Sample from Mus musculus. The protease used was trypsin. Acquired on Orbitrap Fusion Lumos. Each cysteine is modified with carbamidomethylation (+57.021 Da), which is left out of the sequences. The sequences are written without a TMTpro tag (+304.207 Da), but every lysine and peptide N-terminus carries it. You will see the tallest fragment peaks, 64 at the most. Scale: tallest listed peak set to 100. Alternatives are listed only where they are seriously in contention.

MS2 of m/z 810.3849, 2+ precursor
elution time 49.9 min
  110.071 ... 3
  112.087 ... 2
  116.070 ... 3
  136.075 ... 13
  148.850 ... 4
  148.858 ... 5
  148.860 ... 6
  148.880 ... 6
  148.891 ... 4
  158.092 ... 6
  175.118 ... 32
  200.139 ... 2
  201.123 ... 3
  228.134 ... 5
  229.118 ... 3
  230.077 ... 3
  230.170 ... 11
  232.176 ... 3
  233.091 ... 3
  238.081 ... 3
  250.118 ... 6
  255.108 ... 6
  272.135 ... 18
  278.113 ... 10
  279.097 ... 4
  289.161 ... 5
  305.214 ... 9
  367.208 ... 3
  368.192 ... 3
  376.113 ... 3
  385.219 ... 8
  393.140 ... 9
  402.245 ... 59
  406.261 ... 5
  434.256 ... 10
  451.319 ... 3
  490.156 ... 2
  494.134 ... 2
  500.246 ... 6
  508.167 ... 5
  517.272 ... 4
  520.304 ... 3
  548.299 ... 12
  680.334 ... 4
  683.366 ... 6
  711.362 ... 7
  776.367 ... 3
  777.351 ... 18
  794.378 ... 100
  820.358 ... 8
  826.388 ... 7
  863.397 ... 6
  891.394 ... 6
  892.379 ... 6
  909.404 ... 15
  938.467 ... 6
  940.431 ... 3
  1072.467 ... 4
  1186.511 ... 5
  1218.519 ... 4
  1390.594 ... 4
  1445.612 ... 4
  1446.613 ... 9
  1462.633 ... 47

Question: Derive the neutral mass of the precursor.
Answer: Take the m/z, subtract 1.00728, multiply what remains by 2, and you get 1618.755 Da.

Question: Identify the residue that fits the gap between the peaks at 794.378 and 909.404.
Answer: The residue matching the gap of 115.026 is asparagine (N) with deamidation, residue mass 115.027.

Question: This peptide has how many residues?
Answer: Peptide length = 10 residues.

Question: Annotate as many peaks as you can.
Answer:
ion	m/z
y_1	175.118
y_2	289.161
y_3	402.245
y_4	517.272
y_5	680.334
y_6	794.378
y_7	909.404
y_8	1072.467
y_9	1186.511
b_1	434.256
b_2	548.299
b_3	711.362
b_4	826.388
b_5	940.431
b_7	1218.519
y_1-NH3	158.092
y_2-NH3	272.135
y_3-NH3	385.219
y_4-NH3	500.246
y_6-H2O	776.367
y_6-NH3	777.351
y_7-H2O	891.394
y_7-NH3	892.379
a_1	406.261
a_2	520.304
a_3	683.366
int LN-CO	200.139
int DL-CO	201.123
int LN	228.134
int DL	229.118
int N[Deamidated]N	230.077
int NY-CO	250.118
int NY	278.113
int YN[Deamidated]	279.097
int NYN[Deamidated]	393.140
int N[Deamidated]NYD	508.167
imm R-NH3	112.087
imm Y	136.075
intact tag	305.214

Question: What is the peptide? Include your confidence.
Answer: ENYN[Deamidated]NYDLNR
Est. probability: 0.99

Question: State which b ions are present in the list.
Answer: b1, b2, b3, b4, b5 and b7.

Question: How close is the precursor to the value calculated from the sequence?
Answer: Calculation gives m/z 810.3847, hence an error of +0.3 ppm.

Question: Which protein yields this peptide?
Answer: Carboxypeptidase M (Cpm, Q80V42), residues 145 to 154.

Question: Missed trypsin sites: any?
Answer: It has none.